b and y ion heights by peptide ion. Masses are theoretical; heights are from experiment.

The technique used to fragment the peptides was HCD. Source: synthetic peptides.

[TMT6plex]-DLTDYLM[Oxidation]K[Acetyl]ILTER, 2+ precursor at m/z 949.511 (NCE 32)
175.119 46 y1
304.162 7 y2
345.197 61 b1
405.209 13 y3
458.281 28 b2
518.293 11 y4
559.329 18 b3
631.377 8 y5
634.326 8 b8^2
674.356 100 b4
801.483 10 y6
837.419 24 b5
948.518 4 y7
950.503 32 b6
1061.602 5 y8
1097.539 5 b7
1224.666 14 y9
1267.644 6 b8
1339.693 3 y10
1380.728 5 b9
1440.740 3 y11
1493.812 2 b10
1553.824 2 y12

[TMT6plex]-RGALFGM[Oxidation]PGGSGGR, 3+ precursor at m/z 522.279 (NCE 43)
175.119 20 y1
193.639 3 b1^2
222.150 3 b2^2
232.140 2 y2
257.669 11 b3^2
289.162 10 y3
294.148 45 y7^2
314.211 13 b4^2
376.194 7 y4
386.271 7 b1
387.745 20 b5^2
416.256 61 b6^2
433.215 29 y5
443.293 3 b2
489.773 8 b7^2
490.237 89 y6
514.330 8 b3
587.290 100 y7
627.414 13 b4
774.482 5 b5
831.504 29 b6
978.539 1 b7

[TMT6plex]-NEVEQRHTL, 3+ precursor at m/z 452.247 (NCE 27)
132.102 6 y1
233.150 31 y2
263.658 3 y4^2
327.688 25 y5^2
344.213 10 b1
370.208 4 y3
392.209 5 y6^2
441.743 14 y7^2
473.256 76 b2
493.267 36 b6^2
526.310 7 y4
561.796 100 b7^2
572.324 19 b3
612.320 17 b8^2
654.368 18 y5
701.367 26 b4
783.411 20 y6
829.425 1 b5
985.526 1 b6

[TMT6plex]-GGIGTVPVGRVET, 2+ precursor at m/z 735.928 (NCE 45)
120.066 7 y1
287.192 16 b1
344.213 43 b2
457.297 17 b3
504.278 5 y4
514.319 37 b4
561.299 6 y5
562.343 11 b10^2
615.366 100 b5
676.398 5 b12^2
714.435 66 b6
757.420 17 y7
856.489 4 y8
910.556 8 b8
967.577 3 b9
1014.558 4 y10

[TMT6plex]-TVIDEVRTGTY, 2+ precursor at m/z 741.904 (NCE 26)
182.081 5 y1
283.129 3 y2
331.218 24 b1
430.286 21 b2
521.808 21 b7^2
543.370 18 b3
572.332 5 b8^2
597.299 3 y5
600.843 3 b9^2
651.367 21 b10^2
658.397 89 b4
696.367 95 y6
787.440 84 b5
825.410 100 y7
886.508 21 b6
940.437 21 y8
1053.521 37 y9
1152.589 37 y10

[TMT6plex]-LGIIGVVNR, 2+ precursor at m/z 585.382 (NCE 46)
175.119 81 y1
244.153 3 y4^2
289.162 11 y2
343.254 32 b1
388.230 8 y3
400.276 61 b2
487.299 3 y4
513.360 73 b3
544.320 16 y5
626.444 24 b4
657.404 11 y6
683.465 100 b5
770.488 4 y7
782.534 21 b6
827.510 26 y8

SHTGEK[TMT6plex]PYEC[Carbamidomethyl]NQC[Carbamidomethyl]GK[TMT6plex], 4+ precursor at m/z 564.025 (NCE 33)
225.098 32 b2
297.168 6 y3^2
326.146 7 b3
376.276 22 y1
420.214 4 b9^3
433.297 100 y2
435.238 52 b6^2
483.764 7 b7^2
554.258 7 b12^3
565.296 31 b8^2
593.328 68 y3
629.817 35 b9^2
692.813 3 y9^2
709.832 16 b10^2
721.386 6 y4
766.854 12 b11^2
830.883 9 b12^2
869.468 7 b6

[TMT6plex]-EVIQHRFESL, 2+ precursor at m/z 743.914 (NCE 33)
110.071 8 immonium H
219.134 4 y2
359.213 62 b1
418.745 5 b5^2
458.281 41 b2
496.796 46 b6^2
570.330 13 b7^2
571.365 32 b3
634.851 100 b8^2
651.346 12 y5
678.367 34 b9^2
699.424 42 b4
788.405 16 y6
836.483 12 b5
916.464 25 y7
1029.548 24 y8
1128.616 31 y9

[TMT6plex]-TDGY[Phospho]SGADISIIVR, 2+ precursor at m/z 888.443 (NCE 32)
175.119 66 y1
274.187 16 y2
331.218 23 b1
387.271 18 y3
446.245 92 b2
500.355 9 y4
587.388 20 y5
700.472 100 y6
746.296 9 b4
815.499 7 y7
833.328 8 b5
961.387 10 b7
1030.589 15 y10
1076.413 69 b8
1189.498 13 b9
1330.640 46 y12
1445.667 9 y13
1502.698 9 b12
1601.766 15 b13